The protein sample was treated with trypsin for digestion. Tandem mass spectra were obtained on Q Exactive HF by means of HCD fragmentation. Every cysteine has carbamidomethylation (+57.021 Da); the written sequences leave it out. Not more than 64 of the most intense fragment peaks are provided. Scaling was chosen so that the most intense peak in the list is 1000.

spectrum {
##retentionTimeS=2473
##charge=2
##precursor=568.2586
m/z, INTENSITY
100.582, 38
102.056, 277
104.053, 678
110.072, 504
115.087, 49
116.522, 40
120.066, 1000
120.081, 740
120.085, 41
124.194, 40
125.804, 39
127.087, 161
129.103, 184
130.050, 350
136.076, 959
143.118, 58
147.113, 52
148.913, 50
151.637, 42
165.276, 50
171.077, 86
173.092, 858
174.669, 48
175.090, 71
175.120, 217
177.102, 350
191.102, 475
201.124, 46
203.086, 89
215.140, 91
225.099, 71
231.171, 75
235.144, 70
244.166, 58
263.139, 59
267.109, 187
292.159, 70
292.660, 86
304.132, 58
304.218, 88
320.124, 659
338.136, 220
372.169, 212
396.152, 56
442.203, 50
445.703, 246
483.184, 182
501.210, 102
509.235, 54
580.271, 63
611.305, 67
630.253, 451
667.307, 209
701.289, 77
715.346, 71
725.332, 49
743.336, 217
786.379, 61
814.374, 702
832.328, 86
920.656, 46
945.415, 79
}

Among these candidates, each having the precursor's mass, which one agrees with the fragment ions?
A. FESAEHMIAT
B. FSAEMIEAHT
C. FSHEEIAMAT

C, that is, FSHEEIAMAT. Matched b and y ion counts: 5 for A, 1 for B and 8 for C.

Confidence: confident, 99%
Fragment matches:
102.056,y1-H2O
104.053,imm M
110.072,imm H
120.066,y1
120.081,imm F
173.092,y2-H2O
175.090,internal AM-CO
191.102,y2
203.086,internal AM
225.099,internal SH
267.109,internal HE
304.132,y3-H2O
372.169,b3
396.152,internal HEE
442.203,y8-H2O++
483.184,internal SHEE
501.210,b4
509.235,internal HEEI
630.253,b5
715.346,a6
725.332,b6-H2O
743.336,b6
786.379,a7
814.374,b7
945.415,b8